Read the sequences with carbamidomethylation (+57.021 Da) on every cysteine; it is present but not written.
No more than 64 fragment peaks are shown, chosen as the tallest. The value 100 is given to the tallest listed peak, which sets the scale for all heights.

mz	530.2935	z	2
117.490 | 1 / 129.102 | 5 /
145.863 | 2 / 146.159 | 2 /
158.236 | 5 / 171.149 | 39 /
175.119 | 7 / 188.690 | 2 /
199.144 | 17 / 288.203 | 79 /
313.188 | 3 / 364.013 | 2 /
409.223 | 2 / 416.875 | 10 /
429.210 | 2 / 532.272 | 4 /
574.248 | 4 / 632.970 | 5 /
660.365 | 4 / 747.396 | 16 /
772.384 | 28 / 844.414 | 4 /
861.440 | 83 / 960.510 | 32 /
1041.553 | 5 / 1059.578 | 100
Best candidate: VVNSKEDIR
Match probability: 0.99
Formula: C44H78N14O16
Mass error: +0.4 ppm
Matched intensity: 90%
Bond coverage: 7 of 8
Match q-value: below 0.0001
Organism: Escherichia coli
Observed mass: 1058.572 Da
Peak labels: 1059.578 = prec | 861.440 = y(7) | 288.203 = y(2) | 171.149 = a(2) | 960.510 = y(8) | 772.384 = b(7) | 199.144 = b(2) | 747.396 = y(6) | 175.119 = y(1) | 844.414 = y(7)-NH3 | 532.272 = y(4) | 660.365 = y(5) | 313.188 = b(3)

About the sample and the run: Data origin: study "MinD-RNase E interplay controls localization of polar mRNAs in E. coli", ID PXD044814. Organism(s): Escherichia coli. The sample: strain: chi1488 (minicell-producing); material: minicells (cell poles); extract: anti-GFP pull-down of MS2-GFP-bound RNA, on-bead tryptic digest. The peptides result from digestion with trypsin. The mass spectrometer was Q Exactive Plus. Fragment peaks have been charge-reduced to 1+ wherever their charge could be determined.